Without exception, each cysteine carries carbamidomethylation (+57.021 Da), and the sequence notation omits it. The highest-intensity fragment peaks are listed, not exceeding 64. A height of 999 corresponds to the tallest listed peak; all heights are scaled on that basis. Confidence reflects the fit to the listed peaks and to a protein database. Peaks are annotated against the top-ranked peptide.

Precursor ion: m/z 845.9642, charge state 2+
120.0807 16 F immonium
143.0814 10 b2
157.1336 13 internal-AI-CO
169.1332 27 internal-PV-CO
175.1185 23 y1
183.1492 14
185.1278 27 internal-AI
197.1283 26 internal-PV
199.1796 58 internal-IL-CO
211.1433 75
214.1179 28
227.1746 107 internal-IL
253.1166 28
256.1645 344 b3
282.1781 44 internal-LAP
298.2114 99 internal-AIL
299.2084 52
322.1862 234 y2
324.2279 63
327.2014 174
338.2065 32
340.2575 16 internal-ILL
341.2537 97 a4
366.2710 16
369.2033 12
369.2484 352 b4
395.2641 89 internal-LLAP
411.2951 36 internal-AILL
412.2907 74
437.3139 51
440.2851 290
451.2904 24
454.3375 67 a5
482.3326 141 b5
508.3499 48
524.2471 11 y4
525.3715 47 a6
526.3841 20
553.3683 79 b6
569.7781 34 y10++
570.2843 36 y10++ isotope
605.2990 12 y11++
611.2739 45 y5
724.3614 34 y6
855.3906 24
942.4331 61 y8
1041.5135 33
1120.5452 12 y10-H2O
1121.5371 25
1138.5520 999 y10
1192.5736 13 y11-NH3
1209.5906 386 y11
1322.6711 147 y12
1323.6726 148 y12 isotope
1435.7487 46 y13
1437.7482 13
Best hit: AAILLAPVSMLSSDFR (high)
Share of listed intensity explained: 78%; From protein: WD repeat-containing protein 18 (WDR18, Q9BV38); Organism: Homo sapiens

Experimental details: The sample is from Homo sapiens. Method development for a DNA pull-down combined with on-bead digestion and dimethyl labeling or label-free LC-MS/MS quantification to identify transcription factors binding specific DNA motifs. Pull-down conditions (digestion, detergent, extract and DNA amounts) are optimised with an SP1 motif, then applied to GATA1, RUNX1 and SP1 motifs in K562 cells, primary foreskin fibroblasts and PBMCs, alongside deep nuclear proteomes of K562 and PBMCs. Experimental condition: strain: K562; treatment: none (nuclear proteome); extract: nuclear extract, FASP digest; method: label-free, SAX fractionation; fraction: SAX pH 8. The fragmentation method was HCD.